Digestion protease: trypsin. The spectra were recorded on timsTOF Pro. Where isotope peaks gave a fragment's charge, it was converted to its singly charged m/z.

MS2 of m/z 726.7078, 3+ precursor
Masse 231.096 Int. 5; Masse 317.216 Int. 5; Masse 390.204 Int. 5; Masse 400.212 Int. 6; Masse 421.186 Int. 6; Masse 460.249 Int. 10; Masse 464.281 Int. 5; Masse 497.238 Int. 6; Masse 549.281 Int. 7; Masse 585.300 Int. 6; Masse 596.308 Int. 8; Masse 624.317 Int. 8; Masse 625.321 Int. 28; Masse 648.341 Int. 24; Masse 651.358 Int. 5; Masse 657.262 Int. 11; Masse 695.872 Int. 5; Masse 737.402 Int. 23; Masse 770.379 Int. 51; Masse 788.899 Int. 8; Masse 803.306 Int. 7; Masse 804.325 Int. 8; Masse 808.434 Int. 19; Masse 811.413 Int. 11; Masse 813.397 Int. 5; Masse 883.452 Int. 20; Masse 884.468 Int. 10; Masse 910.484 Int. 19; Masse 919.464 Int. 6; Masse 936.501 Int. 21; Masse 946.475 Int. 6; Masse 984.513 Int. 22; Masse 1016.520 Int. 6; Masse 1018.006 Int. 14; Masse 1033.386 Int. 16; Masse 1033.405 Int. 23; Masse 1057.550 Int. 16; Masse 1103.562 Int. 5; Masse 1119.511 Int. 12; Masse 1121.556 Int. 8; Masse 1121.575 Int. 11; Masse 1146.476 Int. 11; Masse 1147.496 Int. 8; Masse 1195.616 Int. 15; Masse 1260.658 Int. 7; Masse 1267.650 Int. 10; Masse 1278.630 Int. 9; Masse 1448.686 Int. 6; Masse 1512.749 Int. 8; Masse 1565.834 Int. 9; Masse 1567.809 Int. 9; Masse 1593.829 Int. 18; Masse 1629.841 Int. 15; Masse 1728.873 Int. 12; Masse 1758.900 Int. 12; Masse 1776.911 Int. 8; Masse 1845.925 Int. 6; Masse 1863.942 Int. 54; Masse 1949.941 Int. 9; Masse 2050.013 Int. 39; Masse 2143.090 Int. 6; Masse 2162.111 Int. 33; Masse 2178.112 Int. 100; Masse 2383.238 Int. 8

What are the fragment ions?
[(2178.112, "p"), (1863.942, "y15"), (770.379, "y6"), (2050.013, "y16"), (648.341, "b5"), (984.513, "y8"), (910.484, "b7"), (1593.829, "b13"), (1057.550, "b8"), (1629.841, "y13"), (1758.900, "y14-H2O"), (1121.575, "y9"), (811.413, "b6"), (1278.630, "b10-NH3"), (1565.834, "a13"), (1512.749, "y12-H2O"), (788.899, "b13-NH3²⁺"), (1776.911, "y14"), (549.281, "b4"), (1845.925, "y15-H2O"), (1016.520, "b16²⁺"), (421.186, "internal WSF"), (497.238, "internal SFVY"), (585.300, "y4"), (695.872, "b11-H2O²⁺"), (1103.562, "y9-H2O")]

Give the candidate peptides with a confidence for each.
KWSFVYVFHTLGQYFQK
Assignment confidence: firm

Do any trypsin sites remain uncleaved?
missed=1; after K1.